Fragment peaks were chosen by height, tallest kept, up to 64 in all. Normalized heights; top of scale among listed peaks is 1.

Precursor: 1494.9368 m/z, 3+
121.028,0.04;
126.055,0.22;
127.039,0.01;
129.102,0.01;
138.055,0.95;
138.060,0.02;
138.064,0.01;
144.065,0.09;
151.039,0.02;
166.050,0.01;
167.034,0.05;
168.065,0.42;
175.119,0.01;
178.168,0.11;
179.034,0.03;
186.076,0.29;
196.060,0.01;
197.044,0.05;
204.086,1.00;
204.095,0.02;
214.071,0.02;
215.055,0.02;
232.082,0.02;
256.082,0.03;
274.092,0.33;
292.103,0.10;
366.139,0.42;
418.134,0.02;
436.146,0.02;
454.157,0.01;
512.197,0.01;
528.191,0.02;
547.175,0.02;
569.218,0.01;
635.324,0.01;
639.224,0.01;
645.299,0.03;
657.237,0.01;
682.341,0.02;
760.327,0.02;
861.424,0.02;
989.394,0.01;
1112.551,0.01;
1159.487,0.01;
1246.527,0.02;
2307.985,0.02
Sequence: no peptide assigned

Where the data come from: Protease for the digest: trypsin. The fragmentation method was HCD, and the measurements were made on Orbitrap Fusion Lumos.